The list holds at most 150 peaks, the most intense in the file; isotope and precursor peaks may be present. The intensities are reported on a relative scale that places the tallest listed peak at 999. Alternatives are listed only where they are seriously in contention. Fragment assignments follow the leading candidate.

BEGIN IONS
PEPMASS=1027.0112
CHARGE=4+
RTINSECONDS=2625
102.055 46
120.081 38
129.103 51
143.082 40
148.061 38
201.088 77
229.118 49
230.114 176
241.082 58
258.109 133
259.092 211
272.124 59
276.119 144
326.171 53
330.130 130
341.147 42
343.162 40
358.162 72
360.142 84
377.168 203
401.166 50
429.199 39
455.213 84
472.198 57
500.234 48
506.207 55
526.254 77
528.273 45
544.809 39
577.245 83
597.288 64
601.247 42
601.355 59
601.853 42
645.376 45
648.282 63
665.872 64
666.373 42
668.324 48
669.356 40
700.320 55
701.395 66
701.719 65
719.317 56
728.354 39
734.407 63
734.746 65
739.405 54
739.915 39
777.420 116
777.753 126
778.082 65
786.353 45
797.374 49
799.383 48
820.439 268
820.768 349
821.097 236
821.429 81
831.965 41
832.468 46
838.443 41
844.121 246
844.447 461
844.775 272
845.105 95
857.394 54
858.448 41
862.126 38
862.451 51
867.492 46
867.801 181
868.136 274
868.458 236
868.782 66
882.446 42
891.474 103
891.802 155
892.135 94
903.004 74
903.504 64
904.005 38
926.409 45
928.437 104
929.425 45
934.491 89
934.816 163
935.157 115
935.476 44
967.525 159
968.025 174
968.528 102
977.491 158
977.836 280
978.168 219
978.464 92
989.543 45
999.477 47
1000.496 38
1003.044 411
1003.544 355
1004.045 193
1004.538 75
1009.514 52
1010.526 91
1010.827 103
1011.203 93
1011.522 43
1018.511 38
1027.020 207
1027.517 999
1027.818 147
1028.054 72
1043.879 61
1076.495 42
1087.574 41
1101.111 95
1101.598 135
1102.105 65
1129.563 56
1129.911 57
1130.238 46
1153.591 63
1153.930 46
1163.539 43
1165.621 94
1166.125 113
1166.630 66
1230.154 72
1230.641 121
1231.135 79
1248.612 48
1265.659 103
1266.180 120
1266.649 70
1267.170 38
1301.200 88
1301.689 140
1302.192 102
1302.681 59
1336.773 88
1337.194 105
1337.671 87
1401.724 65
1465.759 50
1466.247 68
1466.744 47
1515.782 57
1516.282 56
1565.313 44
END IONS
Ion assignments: {"1003.04": "b_18 2+", "1003.54": "b_18 2+ M+1", "820.77": "b_22 3+ M+1", "868.14": "b_24 3+ M+1", "820.44": "b_22 3+", "844.12": "b_23 3+", "821.10": "b_22 3+ M+2", "259.09": "y_2-NH3", "377.17": "y_3", "1004.05": "b_18 2+ M+2", "867.80": "b_24 3+", "230.11": "int(TQ)", "968.03": "b_17 2+ M+1", "967.53": "b_17 2+", "977.49": "b_27 3+", "891.80": "b_25 3+ M+1", "276.12": "y_2", "258.11": "y_2-H2O", "330.13": "int(EEA)", "777.75": "b_21 3+ M+1", "777.42": "b_21 3+", "1166.13": "b_21 2+ M+1", "1265.66": "b_23 2+", "891.47": "b_25 3+", "968.53": "b_17 2+ M+2", "1101.11": "b_20 2+", "892.14": "b_25 3+ M+2", "1165.62": "b_21 2+", "1010.53": "b_28 3+", "934.49": "b_26 3+", "1301.20": "b_24 2+", "360.14": "y_3-NH3", "455.21": "int(PVEE)", "577.25": "y_5", "821.43": "b_22 3+ M+3", "201.09": "int(AE)", "526.25": "int(PVEEA)", "903.00": "b_16 2+", "358.16": "int(VEE)", "1230.15": "b_22 2+", "1166.63": "b_21 2+ M+2", "701.40": "b_19 3+", "734.75": "b_20 3+ M+1", "778.08": "b_21 3+ M+2", "597.29": "int(PVEEAA)", "665.87": "b_11 2+", "903.50": "b_16 2+ M+1", "648.28": "y_6", "734.41": "b_20 3+", "272.12": "int(AAE)", "601.36": "b_10 2+", "1129.56": "b_31 3+", "719.32": "y_7", "506.21": "y_4", "739.41": "b_12 2+", "326.17": "int(PVE)", "401.17": "int(EEAA)", "1465.76": "b_27 2+", "229.12": "int(VE)", "867.49": "b_15 2+", "102.06": "immonium E", "832.47": "b_14 2+ M+1", "989.54": "b_8", "645.38": "b_5", "1076.50": "y_10", "601.85": "b_10 2+ M+1", "666.37": "b_11 2+ M+1", "831.97": "b_14 2+", "343.16": "int(AAEA)", "143.08": "int(AA)", "544.81": "b_9 2+", "429.20": "int(VEEA)", "120.08": "immonium F", "148.06": "y_1", "904.01": "b_16 2+ M+2"}
Best match: RVEIFKSEVIEFGKAAEAPVEEAAAEEVVEEAAAETQE [high, 99%]
Theoretical neutral mass: 4104.0063 Da
Explained intensity: 52%
Backbone bonds with an ion: 28 of 37
Protein's organism: Methanococcus maripaludis
Observed mass: 4104.016 Da

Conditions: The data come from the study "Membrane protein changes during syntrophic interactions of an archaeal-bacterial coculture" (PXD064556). The study's record names Nitratidesulfovibrio vulgaris str. Hildenborough and Methanococcus maripaludis S2. Sample details: treatment: monoculture; material: whole cells; medium: CCMA medium, anaerobic, 37 °C; time: stationary phase. Digest: trypsin. Tandem mass spectra were obtained on Orbitrap Exploris 480 by means of HCD fragmentation.